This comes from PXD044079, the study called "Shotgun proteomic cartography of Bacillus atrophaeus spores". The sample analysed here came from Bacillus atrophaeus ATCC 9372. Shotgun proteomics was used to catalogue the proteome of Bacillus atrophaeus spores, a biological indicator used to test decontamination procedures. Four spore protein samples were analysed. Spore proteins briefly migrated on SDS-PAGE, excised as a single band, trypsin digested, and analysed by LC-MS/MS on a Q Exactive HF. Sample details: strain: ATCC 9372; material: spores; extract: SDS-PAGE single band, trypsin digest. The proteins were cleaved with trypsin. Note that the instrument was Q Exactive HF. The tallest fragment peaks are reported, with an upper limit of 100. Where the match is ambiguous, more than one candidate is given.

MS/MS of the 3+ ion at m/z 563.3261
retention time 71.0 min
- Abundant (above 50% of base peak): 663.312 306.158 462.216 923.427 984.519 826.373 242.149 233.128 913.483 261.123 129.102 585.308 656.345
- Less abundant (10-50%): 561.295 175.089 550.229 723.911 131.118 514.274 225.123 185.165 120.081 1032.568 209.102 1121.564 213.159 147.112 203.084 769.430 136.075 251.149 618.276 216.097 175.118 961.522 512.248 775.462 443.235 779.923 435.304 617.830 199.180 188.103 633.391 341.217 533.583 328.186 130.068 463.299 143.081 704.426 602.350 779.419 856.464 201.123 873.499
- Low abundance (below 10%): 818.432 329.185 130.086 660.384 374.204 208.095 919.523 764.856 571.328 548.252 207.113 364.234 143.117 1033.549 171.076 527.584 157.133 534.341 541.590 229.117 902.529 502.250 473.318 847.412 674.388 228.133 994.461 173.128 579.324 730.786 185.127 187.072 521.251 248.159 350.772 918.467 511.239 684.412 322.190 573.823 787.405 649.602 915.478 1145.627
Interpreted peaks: 175.118 y1; 216.097 AGS internal; 225.123 b2-NH3; 242.149 b2; 341.217 b3; 364.234 ILH internal; 443.235 y4; 463.299 VILH internal; 514.274 y5; 561.295 y12^2; 585.308 y6; 617.830 y13^2; 656.345 y7; 723.911 y15^2; 769.430 y8; 779.419 y16-NH3^2; 779.923 y16-NH3^2 isotope; 856.464 y9; 913.483 y10; 984.519 y11
Assignment: LQVILHAGSIAAANGPR, firm
Mods: none; Elemental formula: C74H126N24O21; Theoretical neutral mass: 1686.9529 Da; Precursor error: +2.1 ppm; Explained intensity: 29%; Backbone bonds with an ion: 13 of 16; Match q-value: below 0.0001; Protein: Oxidoreductase (BATR1942_14725, A0ABM5M1E2)